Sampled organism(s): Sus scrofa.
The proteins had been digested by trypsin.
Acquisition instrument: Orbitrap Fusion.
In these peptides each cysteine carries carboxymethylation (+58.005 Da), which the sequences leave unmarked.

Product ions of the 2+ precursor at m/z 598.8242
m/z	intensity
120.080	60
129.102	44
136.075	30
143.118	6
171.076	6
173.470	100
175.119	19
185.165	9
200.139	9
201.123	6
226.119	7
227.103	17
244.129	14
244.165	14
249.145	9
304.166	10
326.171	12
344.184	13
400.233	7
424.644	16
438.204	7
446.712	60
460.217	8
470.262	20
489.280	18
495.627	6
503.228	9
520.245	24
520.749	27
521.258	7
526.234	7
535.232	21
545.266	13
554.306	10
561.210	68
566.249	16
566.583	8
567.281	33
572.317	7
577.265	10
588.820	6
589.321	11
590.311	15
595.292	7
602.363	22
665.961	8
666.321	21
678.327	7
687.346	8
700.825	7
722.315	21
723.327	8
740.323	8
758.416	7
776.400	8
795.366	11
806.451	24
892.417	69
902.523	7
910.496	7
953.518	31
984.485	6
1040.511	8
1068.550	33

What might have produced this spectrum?
KN(+0.98)FGFLGGSLR
Estimated probability: 0.99

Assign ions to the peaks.
120.080 is imm(F), 175.119 is y1, 226.119 is b2-H2O, 227.103 is b2-NH3, 244.129 is b2, 446.712 is b9-NH3++, 489.280 is y5, 590.311 is precursor-NH3++, 595.292 is b5, 602.363 is y6, 806.451 is y8, 892.417 is b9-NH3, 953.518 is y9, 1068.550 is y10

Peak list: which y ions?
y1, y5, y6, y8, y9 and y10.

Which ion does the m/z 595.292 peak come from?
m/z 595.292 corresponds to b5, i.e. the first 5 residues (KNFGF), charge 1+.

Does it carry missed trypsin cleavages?
1 in total, after K1.